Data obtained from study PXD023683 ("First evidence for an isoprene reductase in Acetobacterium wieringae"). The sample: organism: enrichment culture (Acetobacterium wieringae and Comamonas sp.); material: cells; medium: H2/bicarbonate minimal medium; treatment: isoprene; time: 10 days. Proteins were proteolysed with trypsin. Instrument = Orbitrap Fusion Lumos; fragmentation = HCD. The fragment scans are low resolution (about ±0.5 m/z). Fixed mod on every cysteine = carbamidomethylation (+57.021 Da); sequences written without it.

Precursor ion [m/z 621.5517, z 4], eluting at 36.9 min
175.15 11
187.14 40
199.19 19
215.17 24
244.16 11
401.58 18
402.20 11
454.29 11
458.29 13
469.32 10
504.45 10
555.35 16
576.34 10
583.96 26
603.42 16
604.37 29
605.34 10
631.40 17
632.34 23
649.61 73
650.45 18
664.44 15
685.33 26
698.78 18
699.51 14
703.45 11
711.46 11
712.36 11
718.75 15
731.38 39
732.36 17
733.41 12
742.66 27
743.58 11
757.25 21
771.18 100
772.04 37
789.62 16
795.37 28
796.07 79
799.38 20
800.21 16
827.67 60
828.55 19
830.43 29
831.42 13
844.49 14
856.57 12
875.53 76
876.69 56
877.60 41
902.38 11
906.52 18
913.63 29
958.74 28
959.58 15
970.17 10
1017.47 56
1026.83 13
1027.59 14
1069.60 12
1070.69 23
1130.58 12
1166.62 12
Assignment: VDDTHYVLGSVMGPHPFPEMVR, probability 0.99
Mods: none; Share of listed intensity explained: 44%; Cleavages seen: 14 of 21; Observed mass: 2482.178 Da; Residues whose order the peaks leave open: V1-D2, D3-T4, P14-H15, P16-F17, P18-V21
Fragment assignments: 175.15 = y1, 631.40 = y5, 875.53 = y7, 555.35 = y9(2+), 1166.62 = y10, 583.96 = y10(2+), 649.61 = y11(2+), 698.78 = y12(2+), 742.66 = y13(2+), 771.18 = y14(2+), 827.67 = y15(2+), 958.74 = y17(2+), 685.33 = y18(3+), 215.17 = b2, 731.38 = b6, 830.43 = b7, 1069.60 = b10-18, 844.49 = b16-18(2+), 187.14 = a2, 732.36 = b6 M+1, 831.42 = b7 M+1